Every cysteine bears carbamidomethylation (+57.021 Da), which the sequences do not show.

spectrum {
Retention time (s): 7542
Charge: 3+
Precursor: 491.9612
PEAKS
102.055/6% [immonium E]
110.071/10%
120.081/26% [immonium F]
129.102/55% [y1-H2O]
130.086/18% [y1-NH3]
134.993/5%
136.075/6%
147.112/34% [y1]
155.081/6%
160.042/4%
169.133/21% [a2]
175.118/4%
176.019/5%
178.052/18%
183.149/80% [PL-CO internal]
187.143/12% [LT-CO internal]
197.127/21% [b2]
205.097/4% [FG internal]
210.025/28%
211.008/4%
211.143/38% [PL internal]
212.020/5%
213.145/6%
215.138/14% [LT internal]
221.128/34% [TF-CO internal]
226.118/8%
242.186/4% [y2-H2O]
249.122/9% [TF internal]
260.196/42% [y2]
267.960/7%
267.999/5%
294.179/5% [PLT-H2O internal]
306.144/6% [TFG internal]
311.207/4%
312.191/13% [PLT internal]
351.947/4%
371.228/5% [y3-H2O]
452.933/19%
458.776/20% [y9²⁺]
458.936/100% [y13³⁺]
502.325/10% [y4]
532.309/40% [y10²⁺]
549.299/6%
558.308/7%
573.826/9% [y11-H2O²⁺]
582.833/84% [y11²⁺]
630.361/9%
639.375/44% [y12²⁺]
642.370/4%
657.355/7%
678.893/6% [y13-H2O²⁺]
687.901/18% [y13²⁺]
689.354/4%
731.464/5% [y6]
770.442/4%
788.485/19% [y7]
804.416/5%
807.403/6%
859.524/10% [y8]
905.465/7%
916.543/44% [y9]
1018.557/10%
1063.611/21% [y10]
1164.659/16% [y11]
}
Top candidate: VPLTFGAGTKLELK - near certain, 99%
Error: +1.0 ppm
Backbone bonds with an ion: 11 of 13
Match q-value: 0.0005
Termini: one end was not made by the enzyme

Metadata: The study's record names Homo sapiens and Mus musculus. Proteins were proteolysed with trypsin. The instrument used was Q Exactive.